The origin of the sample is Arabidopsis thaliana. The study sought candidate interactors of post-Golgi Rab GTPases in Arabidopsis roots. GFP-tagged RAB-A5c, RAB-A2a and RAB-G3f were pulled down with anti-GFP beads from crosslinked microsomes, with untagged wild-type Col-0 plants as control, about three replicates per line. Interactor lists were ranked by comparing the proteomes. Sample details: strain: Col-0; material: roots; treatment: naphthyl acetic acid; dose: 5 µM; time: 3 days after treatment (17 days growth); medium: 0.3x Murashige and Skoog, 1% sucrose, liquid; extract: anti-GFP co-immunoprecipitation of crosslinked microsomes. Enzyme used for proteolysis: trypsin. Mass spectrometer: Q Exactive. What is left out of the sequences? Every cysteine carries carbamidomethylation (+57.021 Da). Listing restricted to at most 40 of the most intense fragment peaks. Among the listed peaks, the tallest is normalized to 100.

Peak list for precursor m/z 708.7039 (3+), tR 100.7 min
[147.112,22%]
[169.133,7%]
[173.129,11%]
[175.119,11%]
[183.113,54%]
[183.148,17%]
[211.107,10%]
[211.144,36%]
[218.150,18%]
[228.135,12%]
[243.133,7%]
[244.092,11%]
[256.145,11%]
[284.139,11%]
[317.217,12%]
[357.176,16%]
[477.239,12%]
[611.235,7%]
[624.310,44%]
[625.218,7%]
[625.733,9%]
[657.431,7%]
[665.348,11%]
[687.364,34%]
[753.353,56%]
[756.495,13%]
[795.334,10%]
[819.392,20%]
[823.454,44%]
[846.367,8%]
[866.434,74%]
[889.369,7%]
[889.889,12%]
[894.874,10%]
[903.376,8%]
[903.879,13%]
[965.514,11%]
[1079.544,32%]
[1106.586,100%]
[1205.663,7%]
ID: IQDVAYEILNVLEFNSTR [0.99]
Monoisotopic mass: 2123.0899 Da | Intensity explained: 34% | Bond coverage: 9 of 17 | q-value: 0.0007 | Protein: Phospholipid-transporting ATPase 3 (ALA3, Q9XIE6) | Position in protein: 558-575 | Observed mass: 2123.090 Da | Order not shown by the fragments: I1-D3, V4-E7, N15-T17
Peak identities: 175.119 is y1 | 357.176 is b3 | 477.239 is y4 | 624.310 is y5 | 753.353 is y6 | 819.392 is b7 | 866.434 is y7 | 965.514 is y8 | 1079.544 is y9